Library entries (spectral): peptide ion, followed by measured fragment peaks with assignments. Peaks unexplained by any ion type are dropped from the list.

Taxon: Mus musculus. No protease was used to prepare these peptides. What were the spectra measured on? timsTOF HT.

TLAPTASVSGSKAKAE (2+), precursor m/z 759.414
moz=215.137; relInt=59; label=b(2) | moz=270.143; relInt=78; label=internal APT | moz=286.175; relInt=124; label=b(3) | moz=509.273; relInt=54; label=y(11)-NH3++ | moz=537.300; relInt=42; label=b(6)-H2O | moz=555.312; relInt=115; label=b(6) | moz=568.299; relInt=29; label=y(12)++ | moz=607.823; relInt=109; label=y(13)-H2O++ | moz=616.828; relInt=1000; label=y(13)++ | moz=643.342; relInt=34; label=y(14)-H2O++ |
moz=650.367; relInt=89; label=b(14)++ | moz=652.347; relInt=456; label=y(14)++ | moz=690.376; relInt=62; label=y(7) | moz=723.407; relInt=38; label=b(8)-H2O | moz=750.409; relInt=63; label=precursor-H2O++ | moz=777.409; relInt=136; label=y(8) | moz=963.515; relInt=155; label=y(10) | moz=1034.552; relInt=67; label=y(11) | moz=1232.641; relInt=68; label=y(13) | moz=1233.642; relInt=71; label=y(13) isotope
How sure: very high, 99%

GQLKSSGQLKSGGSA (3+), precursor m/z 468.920
moz=273.115; relInt=214; label=y(4)-H2O | moz=299.168; relInt=391; label=b(3) | moz=378.156; relInt=223; label=y(5) | moz=449.910; relInt=202; label=y(14)+++ | moz=462.915; relInt=237; label=precursor-H2O+++ | moz=506.262; relInt=1000; label=y(6) | moz=514.300; relInt=207; label=b(5) | moz=553.795; relInt=435; label=y(12)++ | moz=601.332; relInt=691; label=b(6) | moz=610.339; relInt=430; label=y(13)++ |
moz=619.340; relInt=800; label=y(7) | moz=649.344; relInt=272; label=b(14)-H2O++ | moz=649.833; relInt=226; label=b(14)-NH3++ | moz=658.360; relInt=286; label=b(7) | moz=786.407; relInt=554; label=b(8)
How sure: very high, 99%

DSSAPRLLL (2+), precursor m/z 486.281
moz=272.084; relInt=104; label=b(3)-H2O | moz=325.197; relInt=20; label=internal APR | moz=343.123; relInt=35; label=b(4)-H2O | moz=412.229; relInt=21; label=internal SAPR | moz=480.331; relInt=60; label=internal PRLL | moz=514.372; relInt=29; label=y(4) | moz=611.426; relInt=1000; label=y(5) | moz=614.289; relInt=32; label=b(6) | moz=682.460; relInt=306; label=y(6) | moz=699.379; relInt=74; label=a(7) |
moz=727.375; relInt=74; label=b(7) | moz=769.493; relInt=403; label=y(7) | moz=822.447; relInt=25; label=b(8)-H2O | moz=840.459; relInt=100; label=b(8)
How sure: very high, 99%